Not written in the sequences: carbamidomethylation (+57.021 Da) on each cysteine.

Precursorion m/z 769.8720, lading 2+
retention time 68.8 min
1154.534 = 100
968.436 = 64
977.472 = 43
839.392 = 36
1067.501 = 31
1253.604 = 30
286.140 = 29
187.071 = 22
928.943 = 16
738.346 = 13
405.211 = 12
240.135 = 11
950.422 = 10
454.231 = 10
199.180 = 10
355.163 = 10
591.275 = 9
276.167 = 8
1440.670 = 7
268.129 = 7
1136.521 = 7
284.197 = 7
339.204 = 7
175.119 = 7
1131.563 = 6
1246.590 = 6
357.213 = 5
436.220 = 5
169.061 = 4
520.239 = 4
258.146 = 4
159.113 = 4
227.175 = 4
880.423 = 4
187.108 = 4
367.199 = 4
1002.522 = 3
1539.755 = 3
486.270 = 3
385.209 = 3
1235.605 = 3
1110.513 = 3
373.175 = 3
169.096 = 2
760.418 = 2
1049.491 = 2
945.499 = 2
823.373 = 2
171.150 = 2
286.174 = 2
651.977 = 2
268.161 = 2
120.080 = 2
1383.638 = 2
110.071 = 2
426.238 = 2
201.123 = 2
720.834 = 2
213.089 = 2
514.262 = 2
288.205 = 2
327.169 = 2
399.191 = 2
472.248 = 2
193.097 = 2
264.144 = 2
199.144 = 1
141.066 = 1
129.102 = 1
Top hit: EGVVSVETFADETR (confident)
Mods: none
Chemical formula: C65H103N17O26
Precursor mass error: +2.2 ppm
Share of listed intensity explained: 70%
Bonds covered: 12 of 13
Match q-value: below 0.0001
From protein: AMP-binding enzyme domain-containing protein (TGME49_310080, A0A125YRV0)
Protein positions: 128-141
Protein's organism: Toxoplasma gondii
Order not shown by the fragments: E1-G2
Peak annotations:
- y10, 1154.534
- y8, 968.436
- y7, 839.392
- y9, 1067.501
- y11, 1253.604
- b3, 286.140
- b2, 187.071
- y6, 738.346
- y3, 405.211
- y8-H2O, 950.422
- b5-H2O, 454.231
- y5, 591.275
- y2, 276.167
- b3-H2O, 268.129
- y10-H2O, 1136.521
- y1, 175.119
- a4, 357.213
- b2-H2O, 169.061
- y4, 520.239
- a3, 258.146
- int. VS-CO, 159.113
- int. VS, 187.108
- b4-H2O, 367.199
- b4, 385.209
- y11-H2O, 1235.605
- int. VS-H2O, 169.096
- y9-H2O, 1049.491
- int. VV-CO, 171.150
- immonium F, 120.080
- int. VV, 199.144
Likely also present: LIGAPPGYVGHDEGGQLTEEIR/3 at m/z 770.06, with b2 227.175, b3 284.197, y2 288.205, y6 760.418, y8 945.499, y9 1002.522, y10 1131.563, y11 1246.590, y13 1440.670

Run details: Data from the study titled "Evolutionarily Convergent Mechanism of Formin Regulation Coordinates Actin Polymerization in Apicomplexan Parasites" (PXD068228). Sample from Toxoplasma gondii ME49. Sample conditions: strain: ME49; extract: in-gel tryptic digest. Protein cleavage by trypsin. MS/MS acquired on Orbitrap Eclipse.